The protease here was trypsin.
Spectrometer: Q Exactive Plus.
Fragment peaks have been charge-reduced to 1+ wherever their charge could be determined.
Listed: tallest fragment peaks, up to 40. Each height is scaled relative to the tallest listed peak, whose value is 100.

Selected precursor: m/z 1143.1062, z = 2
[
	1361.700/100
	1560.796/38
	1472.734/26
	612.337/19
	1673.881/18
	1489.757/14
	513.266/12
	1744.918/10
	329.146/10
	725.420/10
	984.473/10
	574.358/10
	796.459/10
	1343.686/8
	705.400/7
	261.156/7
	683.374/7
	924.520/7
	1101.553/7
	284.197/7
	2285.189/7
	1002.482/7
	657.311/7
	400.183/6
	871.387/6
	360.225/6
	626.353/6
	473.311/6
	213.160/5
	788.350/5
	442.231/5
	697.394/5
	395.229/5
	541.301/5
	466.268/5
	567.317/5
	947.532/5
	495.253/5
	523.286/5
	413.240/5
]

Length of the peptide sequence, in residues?
The peptide has 21 residues.

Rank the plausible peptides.
VLAEQALAQPTTDELMTLVNK
Certainty: confident

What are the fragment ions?
y2 = 261.16; y3 = 360.23; y4 = 473.31; y5 = 574.36; y6 = 705.40; y8 = 947.53; y12 = 1361.70; y13 = 1489.76; y14 = 1560.80; y15 = 1673.88; y16 = 1744.92; b2 = 213.16; b3 = 284.20; b4 = 413.24; b5 = 541.30; b6 = 612.34; b7 = 725.42; b8 = 796.46; b9 = 924.52; y12-H2O = 1343.69; y13-NH3 = 1472.73; b4-H2O = 395.23; b5-H2O = 523.29; int. AEQ = 329.15; int. AEQA = 400.18; int. LAEQ = 442.23; int. PTTDEL = 657.31

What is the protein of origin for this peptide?
Phosphoenolpyruvate-protein phosphotransferase (TUM16652_17300, A0ABD0BP84), residues 547 to 567; it is shared, with other genes numbering 5.